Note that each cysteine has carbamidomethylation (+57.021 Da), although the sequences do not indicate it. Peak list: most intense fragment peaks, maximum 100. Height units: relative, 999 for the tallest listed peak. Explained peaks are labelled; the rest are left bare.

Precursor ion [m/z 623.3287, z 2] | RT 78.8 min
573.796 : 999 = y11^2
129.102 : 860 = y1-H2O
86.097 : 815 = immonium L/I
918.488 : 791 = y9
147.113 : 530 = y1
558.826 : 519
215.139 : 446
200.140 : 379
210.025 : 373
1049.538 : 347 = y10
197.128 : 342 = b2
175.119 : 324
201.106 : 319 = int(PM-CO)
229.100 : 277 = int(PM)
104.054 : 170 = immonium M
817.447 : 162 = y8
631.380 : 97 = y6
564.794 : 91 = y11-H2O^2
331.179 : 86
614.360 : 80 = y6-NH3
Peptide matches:
- VPMTDASGQVIK - favoured
- VPMTDASGQVLK - outside chance
These differ only by I and L, which have the same mass.

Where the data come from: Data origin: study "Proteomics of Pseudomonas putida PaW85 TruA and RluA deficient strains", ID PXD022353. Organism(s): Pseudomonas putida KT2440. Conditions of this sample: strain: PaW85 (KT2440 isogenic); material: whole cells; genotype: rluA deletion; medium: M9 glucose + casamino acids; time: mid-log phase. Digestion of the proteins employed trypsin. Acquired on LTQ Orbitrap XL.